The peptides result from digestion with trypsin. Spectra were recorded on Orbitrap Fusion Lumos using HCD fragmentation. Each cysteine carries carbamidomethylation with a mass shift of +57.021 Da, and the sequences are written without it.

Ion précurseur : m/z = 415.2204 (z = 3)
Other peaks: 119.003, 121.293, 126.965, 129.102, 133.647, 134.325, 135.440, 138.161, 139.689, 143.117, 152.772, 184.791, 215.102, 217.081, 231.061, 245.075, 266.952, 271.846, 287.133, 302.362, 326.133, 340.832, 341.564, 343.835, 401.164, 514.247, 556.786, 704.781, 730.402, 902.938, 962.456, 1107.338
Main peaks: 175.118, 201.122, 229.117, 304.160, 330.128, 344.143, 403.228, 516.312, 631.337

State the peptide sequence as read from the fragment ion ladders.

The precursor is at m/z 415.2204, its charge is 3+, and its neutral mass is 1242.639 Da.

y ions read from the C-terminal end; the starting point is water plus a proton (19.018):
y1 175.118: +156.100 = R
y2 304.160: +129.042 = E
y3 403.228: +99.068 = V
y4 516.312: +113.084 = L/I
y5 631.337: +115.025 = D
y6 730.402: +99.065 = V
From the final y ion to the full peptide (MH+): 513.24 = an unassigned stretch

The b ions, taken from the N-terminus, build up from a proton (1.007):
b2 215.102: +214.095 = a gap that fits D + V (order open)
b3 330.128: +115.026 = D
b5 514.247: +184.119 = a gap that fits A + L/I (order open)

The steps fix [gap 214.095]D[gap 184.119]VDLVER, where a mass stands for residues that they leave open. Each L may be isoleucine.

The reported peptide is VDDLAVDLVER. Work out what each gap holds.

VD accounts for the 214.095 gap (calc. 214.095).
LA accounts for the 184.119 gap (calc. 184.121).
Total: 1242.646 Da calculated, 1242.639 Da from the precursor.

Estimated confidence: 0.99
Fragment annotation: y1 = 175.118, internal DL-CO = 201.122, b2 = 215.102, internal DL = 229.117, internal DD = 231.061, y2-NH3 = 287.133, y2 = 304.160, b3 = 330.128, internal DDL = 344.143, y3 = 403.228, b5 = 514.247, y4 = 516.312, y5 = 631.337, y6 = 730.402